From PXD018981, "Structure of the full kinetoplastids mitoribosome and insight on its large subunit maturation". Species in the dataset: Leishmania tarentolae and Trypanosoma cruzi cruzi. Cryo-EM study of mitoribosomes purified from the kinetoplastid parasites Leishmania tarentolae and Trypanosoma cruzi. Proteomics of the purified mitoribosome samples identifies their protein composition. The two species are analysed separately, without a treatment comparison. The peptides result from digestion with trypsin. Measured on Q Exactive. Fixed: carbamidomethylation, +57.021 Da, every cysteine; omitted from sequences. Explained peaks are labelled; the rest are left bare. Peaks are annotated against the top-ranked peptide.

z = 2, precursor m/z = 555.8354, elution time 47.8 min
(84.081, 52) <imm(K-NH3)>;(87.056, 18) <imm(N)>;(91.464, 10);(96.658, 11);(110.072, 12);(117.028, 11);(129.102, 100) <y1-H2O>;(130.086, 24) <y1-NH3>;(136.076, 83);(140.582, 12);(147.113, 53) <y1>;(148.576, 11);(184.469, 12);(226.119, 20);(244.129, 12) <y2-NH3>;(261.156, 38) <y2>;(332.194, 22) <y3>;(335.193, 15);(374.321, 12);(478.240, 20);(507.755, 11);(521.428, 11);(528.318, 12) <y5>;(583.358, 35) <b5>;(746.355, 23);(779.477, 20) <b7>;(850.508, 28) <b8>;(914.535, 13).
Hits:
- DRVIVPVANK: 90%
Modifications: none | Molecular formula: C49H87N15O14 | Monoisotopic mass: 1109.6557 Da | Explained intensity: 59% | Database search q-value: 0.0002